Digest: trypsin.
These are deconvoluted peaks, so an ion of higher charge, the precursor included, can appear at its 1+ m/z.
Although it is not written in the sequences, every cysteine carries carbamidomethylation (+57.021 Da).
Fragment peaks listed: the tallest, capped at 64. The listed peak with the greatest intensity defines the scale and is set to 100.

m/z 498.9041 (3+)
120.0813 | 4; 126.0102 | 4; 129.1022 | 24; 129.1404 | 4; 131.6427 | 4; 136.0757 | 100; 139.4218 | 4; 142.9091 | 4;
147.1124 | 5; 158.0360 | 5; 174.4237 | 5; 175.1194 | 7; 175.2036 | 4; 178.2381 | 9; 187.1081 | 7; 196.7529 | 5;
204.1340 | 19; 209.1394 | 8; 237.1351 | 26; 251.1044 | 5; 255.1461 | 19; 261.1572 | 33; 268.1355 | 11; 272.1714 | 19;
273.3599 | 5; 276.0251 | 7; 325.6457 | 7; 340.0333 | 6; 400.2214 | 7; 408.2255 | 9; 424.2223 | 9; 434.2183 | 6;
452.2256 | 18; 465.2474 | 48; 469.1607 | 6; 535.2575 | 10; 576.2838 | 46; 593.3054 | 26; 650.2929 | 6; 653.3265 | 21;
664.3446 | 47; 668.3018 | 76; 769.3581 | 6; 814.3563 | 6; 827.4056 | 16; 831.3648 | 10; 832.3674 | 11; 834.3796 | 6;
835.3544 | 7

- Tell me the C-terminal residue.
  Lysine, symbol K.

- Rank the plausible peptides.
  HVSQTDYAQGFGGK
Estimated confidence: 0.99
Runners-up: none

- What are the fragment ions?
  {"120.0813": "F immonium", "129.1022": "y1-H2O", "136.0757": "Y immonium", "147.1124": "y1", "187.1081": "y2-NH3", "204.1340": "y2", "209.1394": "a2", "237.1351": "b2", "261.1572": "y3", "268.1355": "b5-H2O^2+", "325.6457": "b6-H2O^2+", "408.2255": "y4", "434.2183": "b4-H2O", "452.2256": "b4", "465.2474": "y5", "576.2838": "y6-NH3", "593.3054": "y6", "650.2929": "b6-H2O", "664.3446": "y7", "668.3018": "b6", "827.4056": "y8", "831.3648": "b7"}

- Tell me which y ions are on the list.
  y1, y2, y3, y4, y5, y6, y7 and y8.

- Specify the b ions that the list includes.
  b2, b4, b6 and b7.

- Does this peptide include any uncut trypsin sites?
  None present.